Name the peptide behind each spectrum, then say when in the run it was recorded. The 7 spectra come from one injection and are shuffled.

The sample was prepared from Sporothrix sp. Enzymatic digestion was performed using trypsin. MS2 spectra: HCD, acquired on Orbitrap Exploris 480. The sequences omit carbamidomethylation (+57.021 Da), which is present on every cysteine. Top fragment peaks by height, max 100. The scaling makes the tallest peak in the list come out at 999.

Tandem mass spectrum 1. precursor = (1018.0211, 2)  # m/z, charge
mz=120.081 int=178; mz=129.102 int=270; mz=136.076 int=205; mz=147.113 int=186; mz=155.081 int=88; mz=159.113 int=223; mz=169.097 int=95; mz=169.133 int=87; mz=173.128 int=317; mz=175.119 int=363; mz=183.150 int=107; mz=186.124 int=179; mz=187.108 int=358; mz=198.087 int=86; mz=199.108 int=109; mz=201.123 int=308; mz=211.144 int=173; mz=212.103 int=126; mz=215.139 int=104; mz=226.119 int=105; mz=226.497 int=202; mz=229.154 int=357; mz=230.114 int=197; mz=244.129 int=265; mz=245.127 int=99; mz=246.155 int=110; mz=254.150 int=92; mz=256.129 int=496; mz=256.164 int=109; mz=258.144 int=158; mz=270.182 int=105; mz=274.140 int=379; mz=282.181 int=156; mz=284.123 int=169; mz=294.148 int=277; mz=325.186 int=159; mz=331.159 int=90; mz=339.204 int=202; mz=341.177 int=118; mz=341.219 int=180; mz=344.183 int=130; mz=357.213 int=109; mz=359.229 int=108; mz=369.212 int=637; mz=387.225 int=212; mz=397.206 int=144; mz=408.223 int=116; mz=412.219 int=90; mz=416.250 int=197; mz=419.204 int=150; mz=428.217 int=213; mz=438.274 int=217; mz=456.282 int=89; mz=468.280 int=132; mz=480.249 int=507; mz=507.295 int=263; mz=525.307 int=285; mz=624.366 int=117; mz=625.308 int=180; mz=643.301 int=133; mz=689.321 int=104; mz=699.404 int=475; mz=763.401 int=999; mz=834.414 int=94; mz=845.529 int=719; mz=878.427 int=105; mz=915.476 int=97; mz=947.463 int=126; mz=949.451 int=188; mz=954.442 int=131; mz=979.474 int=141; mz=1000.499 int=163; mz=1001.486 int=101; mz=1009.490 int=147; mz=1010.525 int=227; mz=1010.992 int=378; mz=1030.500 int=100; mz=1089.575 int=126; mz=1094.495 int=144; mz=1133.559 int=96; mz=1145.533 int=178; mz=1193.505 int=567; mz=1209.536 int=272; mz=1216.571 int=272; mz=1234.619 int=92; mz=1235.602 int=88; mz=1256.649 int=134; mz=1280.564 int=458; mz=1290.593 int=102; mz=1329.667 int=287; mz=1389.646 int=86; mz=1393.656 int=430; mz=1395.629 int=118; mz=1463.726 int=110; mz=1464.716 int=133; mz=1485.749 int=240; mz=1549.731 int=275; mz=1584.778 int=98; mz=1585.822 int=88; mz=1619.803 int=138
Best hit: SVSIVGVLADDTDPSVSVM[+15.9949]K
Probability: 0.99
Peak annotations: 129.102 is y1-H2O | 147.113 is y1 | 159.113 is a2 | 169.097 is b2-H2O | 187.108 is b2 | 256.129 is b3-H2O | 256.164 is VGV internal | 270.182 is IVG internal | 274.140 is b3 | 294.148 is y2 | 341.219 is GVLA internal | 357.213 is SIVG internal | 359.229 is a4 | 369.212 is b4-H2O | 387.225 is b4 | 416.250 is y4-CH4SO | 468.280 is b5-H2O | 480.249 is y4 | 525.307 is b6-H2O | 624.366 is b7-H2O | 699.404 is y7-CH4SO | 763.401 is y7 | 878.427 is y8 | 915.476 is y9-CH4SO | 979.474 is y9 | 1009.490 is precursor-NH3(2+) | 1030.500 is y10-CH4SO | 1094.495 is y10 | 1145.533 is y11-CH4SO | 1209.536 is y11 | 1216.571 is y12-CH4SO | 1280.564 is y12 | 1393.656 is y13 | 1485.749 is y15-CH4SO | 1549.731 is y15
Eluted at 86.8 min

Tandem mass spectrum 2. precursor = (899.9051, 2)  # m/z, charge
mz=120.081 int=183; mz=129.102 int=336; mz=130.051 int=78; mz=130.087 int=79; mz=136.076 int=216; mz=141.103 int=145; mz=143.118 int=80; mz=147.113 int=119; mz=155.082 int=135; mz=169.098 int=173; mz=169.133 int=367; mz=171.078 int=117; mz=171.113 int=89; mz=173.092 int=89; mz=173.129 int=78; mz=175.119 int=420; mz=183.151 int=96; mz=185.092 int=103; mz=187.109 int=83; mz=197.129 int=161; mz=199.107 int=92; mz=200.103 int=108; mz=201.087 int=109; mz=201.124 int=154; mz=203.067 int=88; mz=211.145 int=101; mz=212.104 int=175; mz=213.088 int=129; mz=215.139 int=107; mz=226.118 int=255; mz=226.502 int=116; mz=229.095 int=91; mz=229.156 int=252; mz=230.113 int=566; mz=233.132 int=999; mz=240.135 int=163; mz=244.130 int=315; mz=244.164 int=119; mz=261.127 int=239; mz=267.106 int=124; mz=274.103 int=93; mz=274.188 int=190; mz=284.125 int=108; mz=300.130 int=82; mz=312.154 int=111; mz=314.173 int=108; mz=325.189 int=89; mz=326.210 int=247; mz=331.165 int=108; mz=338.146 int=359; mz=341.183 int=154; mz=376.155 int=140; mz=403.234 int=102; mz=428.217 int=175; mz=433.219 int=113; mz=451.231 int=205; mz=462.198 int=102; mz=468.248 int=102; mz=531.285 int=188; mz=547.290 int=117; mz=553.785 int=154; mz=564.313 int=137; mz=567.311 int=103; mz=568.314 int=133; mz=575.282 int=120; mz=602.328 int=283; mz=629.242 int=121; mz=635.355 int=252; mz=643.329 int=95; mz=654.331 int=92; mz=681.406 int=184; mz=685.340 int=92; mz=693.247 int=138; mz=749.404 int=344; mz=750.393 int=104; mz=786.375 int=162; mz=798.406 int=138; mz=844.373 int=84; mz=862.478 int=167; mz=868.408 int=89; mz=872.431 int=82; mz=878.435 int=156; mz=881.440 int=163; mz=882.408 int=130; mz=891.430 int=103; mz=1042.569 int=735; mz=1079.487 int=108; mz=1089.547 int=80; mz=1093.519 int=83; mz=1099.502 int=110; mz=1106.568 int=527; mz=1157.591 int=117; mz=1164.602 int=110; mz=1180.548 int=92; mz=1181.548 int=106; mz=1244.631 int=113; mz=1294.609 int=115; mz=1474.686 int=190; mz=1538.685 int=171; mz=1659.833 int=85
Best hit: M[+15.9949]IDDSDPM[+15.9949]LFAQEVR
Probability: 0.99
Peak annotations: 120.081 is immonium F | 175.119 is y1 | 197.129 is b2-CH4SO | 233.132 is a2 | 261.127 is b2 | 274.188 is y2 | 312.154 is b3-CH4SO | 376.155 is b3 | 403.234 is y3 | 428.217 is AQEV internal | 531.285 is y4 | 553.785 is y9(2+) | 602.328 is y5 | 629.242 is b6-CH4SO | 693.247 is b6 | 749.404 is y6 | 862.478 is y7 | 1042.569 is y9-CH4SO | 1089.547 is y9-NH3 | 1106.568 is y9 | 1157.591 is y10-CH4SO | 1244.631 is y11-CH4SO | 1474.686 is y13-CH4SO | 1538.685 is y13
Eluted at 68.8 min

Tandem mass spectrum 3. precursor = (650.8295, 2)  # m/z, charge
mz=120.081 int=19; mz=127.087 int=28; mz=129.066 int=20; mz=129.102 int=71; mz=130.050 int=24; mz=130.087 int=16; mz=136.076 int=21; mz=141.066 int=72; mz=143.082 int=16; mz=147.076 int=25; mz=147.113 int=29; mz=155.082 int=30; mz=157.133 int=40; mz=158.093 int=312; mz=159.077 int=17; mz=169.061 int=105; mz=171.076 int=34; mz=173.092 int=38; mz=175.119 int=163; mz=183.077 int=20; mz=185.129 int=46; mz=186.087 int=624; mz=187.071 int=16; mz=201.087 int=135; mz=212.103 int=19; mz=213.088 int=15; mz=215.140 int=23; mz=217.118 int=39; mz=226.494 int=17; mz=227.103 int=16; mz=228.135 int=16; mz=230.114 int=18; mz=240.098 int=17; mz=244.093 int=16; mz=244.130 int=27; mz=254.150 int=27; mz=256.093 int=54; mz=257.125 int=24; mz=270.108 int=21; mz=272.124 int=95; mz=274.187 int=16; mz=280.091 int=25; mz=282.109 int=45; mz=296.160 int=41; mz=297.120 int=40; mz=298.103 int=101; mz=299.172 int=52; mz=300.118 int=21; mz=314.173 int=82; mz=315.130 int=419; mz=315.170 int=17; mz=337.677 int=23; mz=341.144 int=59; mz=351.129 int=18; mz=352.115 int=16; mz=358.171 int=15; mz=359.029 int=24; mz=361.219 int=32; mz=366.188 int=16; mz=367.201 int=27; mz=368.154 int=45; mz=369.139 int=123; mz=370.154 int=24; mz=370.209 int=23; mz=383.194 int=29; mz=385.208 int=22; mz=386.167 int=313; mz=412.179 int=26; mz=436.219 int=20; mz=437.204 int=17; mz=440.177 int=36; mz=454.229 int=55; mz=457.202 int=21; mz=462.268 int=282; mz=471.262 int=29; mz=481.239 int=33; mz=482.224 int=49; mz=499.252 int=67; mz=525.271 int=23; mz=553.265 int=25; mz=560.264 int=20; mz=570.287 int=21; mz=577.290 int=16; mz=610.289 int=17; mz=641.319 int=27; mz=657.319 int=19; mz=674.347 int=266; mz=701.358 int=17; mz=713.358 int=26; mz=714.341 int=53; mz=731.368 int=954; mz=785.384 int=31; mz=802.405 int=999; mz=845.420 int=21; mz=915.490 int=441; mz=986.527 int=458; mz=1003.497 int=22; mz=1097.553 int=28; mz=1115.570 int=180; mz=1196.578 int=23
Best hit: NAEALAGPDTSVR
Probability: 0.99
Peak annotations: 127.087 is GP-CO internal | 129.066 is AG internal | 155.082 is GP internal | 157.133 is AL-CO internal | 158.093 is a2 | 169.061 is b2-NH3 | 173.092 is AE-CO internal | 175.119 is y1 | 183.077 is AE-H2O internal | 185.129 is AL internal | 186.087 is b2 | 201.087 is AE internal | 213.088 is PD internal | 270.108 is GPD internal | 272.124 is AEA internal | 274.187 is y2 | 296.160 is EAL-H2O internal | 297.120 is b3-H2O | 298.103 is b3-NH3 | 314.173 is EAL internal | 315.130 is b3 | 337.677 is y6(2+) | 341.144 is AGPD internal | 358.171 is a4 | 361.219 is y3 | 366.188 is y7(2+) | 368.154 is b4-H2O | 369.139 is b4-NH3 | 385.208 is AEAL internal | 386.167 is b4 | 462.268 is y4 | 481.239 is b5-H2O | 482.224 is b5-NH3 | 499.252 is b5 | 553.265 is b6-NH3 | 560.264 is y5-NH3 | 570.287 is b6 | 577.290 is y5 | 610.289 is b7-NH3 | 657.319 is y6-NH3 | 674.347 is y6 | 713.358 is y7-H2O | 714.341 is y7-NH3 | 731.368 is y7 | 785.384 is y8-NH3 | 802.405 is y8 | 915.490 is y9 | 986.527 is y10 | 1097.553 is y11-H2O | 1115.570 is y11
Eluted at 34.8 min

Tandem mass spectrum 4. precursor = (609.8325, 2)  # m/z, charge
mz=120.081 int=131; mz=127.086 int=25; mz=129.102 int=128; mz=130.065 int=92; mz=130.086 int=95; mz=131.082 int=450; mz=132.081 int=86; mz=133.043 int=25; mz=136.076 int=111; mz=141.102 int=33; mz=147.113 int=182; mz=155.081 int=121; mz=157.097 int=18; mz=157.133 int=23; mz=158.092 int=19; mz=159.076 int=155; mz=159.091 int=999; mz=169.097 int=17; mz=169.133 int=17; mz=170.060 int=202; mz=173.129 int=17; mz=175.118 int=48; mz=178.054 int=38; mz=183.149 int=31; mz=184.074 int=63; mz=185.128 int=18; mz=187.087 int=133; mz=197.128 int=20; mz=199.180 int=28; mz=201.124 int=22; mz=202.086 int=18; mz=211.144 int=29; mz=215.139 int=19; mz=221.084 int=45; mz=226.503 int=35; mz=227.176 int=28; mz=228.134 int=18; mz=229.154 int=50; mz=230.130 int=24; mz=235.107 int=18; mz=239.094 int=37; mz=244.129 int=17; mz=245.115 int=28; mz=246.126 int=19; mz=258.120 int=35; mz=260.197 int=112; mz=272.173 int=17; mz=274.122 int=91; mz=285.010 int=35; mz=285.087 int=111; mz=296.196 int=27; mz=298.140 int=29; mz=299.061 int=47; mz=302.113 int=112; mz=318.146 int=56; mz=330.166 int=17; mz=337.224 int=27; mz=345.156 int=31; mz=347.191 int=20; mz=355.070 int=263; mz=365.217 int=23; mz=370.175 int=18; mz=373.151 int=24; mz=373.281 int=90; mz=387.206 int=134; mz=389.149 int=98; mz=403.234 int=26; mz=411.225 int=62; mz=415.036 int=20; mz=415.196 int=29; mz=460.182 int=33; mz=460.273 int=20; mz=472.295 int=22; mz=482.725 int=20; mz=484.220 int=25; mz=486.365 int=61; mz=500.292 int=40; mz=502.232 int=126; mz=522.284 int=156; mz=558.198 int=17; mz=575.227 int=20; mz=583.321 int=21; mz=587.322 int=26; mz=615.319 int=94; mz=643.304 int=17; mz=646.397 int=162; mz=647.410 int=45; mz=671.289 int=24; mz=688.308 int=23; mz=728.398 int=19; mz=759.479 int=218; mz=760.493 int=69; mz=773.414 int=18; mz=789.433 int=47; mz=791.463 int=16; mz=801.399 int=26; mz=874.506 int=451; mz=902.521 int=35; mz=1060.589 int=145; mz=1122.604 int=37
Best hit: SAWDLCLLLK
Probability: 0.99
Peak annotations: 129.102 is y1-H2O | 130.086 is y1-NH3 | 131.082 is a2 | 133.043 is immonium C(cam) | 147.113 is y1 | 159.076 is b2 | 159.091 is immonium W | 199.180 is LL-CO internal | 227.176 is LL internal | 246.126 is LC-CO internal | 260.197 is y2 | 274.122 is LC internal | 302.113 is WD internal | 345.156 is b3 | 373.151 is AWD internal | 373.281 is y3 | 387.206 is LCL internal | 389.149 is DLC internal | 415.196 is WDL internal | 460.182 is b4 | 486.365 is y4 | 500.292 is LCLL internal | 502.232 is DLCL internal | 522.284 is y8-NH3(2+) | 575.227 is WDLC internal | 646.397 is y5 | 759.479 is y6 | 874.506 is y7 | 1060.589 is y8
Eluted at 92.7 min

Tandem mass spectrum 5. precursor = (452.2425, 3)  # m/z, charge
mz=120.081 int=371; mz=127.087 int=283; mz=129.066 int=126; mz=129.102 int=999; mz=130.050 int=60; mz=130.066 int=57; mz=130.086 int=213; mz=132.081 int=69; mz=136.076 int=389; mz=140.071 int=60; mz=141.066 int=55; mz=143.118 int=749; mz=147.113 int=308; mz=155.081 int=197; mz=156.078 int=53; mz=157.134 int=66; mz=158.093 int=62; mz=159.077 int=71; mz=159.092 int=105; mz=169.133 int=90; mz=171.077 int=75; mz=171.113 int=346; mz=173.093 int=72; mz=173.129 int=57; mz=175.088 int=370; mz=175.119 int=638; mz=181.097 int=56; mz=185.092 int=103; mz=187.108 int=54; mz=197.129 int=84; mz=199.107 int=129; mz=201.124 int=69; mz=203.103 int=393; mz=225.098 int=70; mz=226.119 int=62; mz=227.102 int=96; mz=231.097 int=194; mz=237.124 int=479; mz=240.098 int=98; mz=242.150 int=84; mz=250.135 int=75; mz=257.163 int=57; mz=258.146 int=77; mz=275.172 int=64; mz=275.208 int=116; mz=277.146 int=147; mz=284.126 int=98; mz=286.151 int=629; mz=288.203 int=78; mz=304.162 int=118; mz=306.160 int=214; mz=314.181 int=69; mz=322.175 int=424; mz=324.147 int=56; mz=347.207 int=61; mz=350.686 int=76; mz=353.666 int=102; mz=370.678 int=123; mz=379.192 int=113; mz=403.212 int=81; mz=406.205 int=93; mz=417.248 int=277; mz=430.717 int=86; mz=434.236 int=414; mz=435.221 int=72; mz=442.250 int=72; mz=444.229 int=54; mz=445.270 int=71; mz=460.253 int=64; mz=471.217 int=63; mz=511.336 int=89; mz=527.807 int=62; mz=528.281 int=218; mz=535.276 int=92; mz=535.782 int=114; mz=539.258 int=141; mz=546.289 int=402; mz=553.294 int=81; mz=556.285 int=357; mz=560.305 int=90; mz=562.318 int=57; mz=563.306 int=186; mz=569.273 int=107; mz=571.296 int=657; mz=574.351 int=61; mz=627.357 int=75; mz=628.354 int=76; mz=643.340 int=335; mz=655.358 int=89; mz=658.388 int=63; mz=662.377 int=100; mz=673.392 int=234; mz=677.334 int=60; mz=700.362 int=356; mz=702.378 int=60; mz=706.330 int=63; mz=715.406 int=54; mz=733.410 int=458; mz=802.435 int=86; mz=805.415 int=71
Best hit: KANQGGVGPEIER
Probability: 0.99
Peak annotations: 158.093 is y1-NH3 | 175.119 is y1 | 250.135 is b5(2+) | 284.126 is GPE internal | 286.151 is y2-H2O | 304.162 is y2 | 314.181 is b3 | 322.175 is y5(2+) | 350.686 is y6(2+) | 417.248 is y3 | 528.281 is y4-H2O | 539.258 is b6-NH3 | 546.289 is y4 | 556.285 is b6 | 627.357 is a7 | 643.340 is y5 | 655.358 is b7 | 700.362 is y6
Eluted at 22.6 min

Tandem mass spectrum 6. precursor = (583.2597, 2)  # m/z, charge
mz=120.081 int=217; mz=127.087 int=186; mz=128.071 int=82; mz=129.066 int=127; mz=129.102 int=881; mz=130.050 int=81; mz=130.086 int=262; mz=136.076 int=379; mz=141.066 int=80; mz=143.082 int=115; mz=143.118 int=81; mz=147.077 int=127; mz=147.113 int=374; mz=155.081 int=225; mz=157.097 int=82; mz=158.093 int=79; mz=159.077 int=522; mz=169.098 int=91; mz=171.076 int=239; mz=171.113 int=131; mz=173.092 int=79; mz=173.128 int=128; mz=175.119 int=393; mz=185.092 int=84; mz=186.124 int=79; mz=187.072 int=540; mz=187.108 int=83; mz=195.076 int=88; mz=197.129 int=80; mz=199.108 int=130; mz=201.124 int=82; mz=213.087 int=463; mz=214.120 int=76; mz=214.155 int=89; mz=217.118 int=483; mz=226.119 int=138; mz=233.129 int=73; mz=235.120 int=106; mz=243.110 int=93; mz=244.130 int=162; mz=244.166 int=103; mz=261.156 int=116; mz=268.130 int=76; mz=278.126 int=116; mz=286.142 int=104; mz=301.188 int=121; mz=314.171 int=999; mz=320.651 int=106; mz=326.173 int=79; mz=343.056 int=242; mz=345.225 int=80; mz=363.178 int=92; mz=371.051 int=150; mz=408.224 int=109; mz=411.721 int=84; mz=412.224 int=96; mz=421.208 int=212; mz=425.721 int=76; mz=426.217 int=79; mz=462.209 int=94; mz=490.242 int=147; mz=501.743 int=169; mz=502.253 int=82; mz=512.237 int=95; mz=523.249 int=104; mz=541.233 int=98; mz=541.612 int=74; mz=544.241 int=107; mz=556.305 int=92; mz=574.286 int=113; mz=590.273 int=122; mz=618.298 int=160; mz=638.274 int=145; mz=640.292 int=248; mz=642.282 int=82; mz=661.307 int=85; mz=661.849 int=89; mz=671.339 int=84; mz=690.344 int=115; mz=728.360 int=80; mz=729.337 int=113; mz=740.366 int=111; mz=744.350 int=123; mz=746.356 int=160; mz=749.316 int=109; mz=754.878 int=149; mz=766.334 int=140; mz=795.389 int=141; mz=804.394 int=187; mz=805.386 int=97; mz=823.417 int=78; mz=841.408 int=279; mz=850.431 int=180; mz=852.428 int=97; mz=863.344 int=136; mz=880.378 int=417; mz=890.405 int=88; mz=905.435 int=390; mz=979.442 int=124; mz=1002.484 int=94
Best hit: DAVNQDDFNK
Probability: 0.99
Peak annotations: 120.081 is immonium F | 129.102 is y1-H2O | 130.086 is y1-NH3 | 147.113 is y1 | 159.077 is a2 | 187.072 is b2 | 244.130 is y2-NH3 | 261.156 is y2 | 268.130 is b3-H2O | 286.142 is b3 | 408.224 is y3 | 523.249 is y4 | 638.274 is y5 | 749.316 is y6-NH3 | 766.334 is y6 | 863.344 is y7-NH3 | 880.378 is y7 | 979.442 is y8
Eluted at 26.6 min

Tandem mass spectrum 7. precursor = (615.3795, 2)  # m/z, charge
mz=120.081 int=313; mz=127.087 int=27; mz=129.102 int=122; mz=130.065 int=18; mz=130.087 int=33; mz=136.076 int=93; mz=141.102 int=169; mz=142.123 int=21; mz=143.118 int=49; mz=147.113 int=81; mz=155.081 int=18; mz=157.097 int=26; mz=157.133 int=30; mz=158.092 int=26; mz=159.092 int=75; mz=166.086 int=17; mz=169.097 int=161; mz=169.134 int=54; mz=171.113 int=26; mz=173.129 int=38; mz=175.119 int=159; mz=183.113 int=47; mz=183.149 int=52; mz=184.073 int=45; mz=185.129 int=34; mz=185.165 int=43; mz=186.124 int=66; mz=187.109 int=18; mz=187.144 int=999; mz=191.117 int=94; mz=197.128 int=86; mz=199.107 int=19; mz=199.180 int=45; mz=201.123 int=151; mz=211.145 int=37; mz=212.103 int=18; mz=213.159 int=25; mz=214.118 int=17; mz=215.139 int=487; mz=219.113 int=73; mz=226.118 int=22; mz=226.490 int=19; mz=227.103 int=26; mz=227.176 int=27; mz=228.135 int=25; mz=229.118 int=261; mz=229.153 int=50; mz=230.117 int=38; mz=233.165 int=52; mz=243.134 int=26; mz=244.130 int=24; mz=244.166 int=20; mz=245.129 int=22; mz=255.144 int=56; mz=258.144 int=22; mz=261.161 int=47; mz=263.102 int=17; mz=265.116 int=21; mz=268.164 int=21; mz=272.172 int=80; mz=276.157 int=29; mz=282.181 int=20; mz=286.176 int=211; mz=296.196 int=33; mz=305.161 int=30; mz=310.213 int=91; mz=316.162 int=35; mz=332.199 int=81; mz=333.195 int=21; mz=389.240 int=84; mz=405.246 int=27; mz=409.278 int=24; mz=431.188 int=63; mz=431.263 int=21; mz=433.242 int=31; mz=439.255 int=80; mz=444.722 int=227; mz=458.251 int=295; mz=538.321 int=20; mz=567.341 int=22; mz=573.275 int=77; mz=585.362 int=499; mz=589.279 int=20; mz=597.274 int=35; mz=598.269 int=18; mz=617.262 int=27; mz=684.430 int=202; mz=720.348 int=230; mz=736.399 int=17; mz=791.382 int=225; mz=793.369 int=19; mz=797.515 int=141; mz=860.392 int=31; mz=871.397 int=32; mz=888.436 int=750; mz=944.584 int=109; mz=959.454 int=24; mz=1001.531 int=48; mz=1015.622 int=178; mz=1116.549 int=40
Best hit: TLAFIVPVLEK
Probability: 0.99
Peak annotations: 120.081 is immonium F | 129.102 is y1-H2O | 130.087 is y1-NH3 | 147.113 is y1 | 187.144 is a2 | 197.128 is b2-H2O | 215.139 is b2 | 258.144 is y2-H2O | 268.164 is b3-H2O | 276.157 is y2 | 286.176 is b3 | 296.196 is VPV internal | 310.213 is IVP internal | 332.199 is LAF internal | 389.240 is y3 | 431.263 is AFIV internal | 433.242 is b4 | 585.362 is y5 | 684.430 is y6 | 797.515 is y7 | 944.584 is y8 | 1015.622 is y9
Probably mixed in: LDIPAFDWPR (2+), giving 175.119 is y1 | 229.118 is b2 | 272.172 is y2 | 439.255 is b4 | 458.251 is y3 | 573.275 is y4 | 720.348 is y5 | 791.382 is y6 | 888.436 is y7 | 1116.549 is y9
Eluted at 91.9 min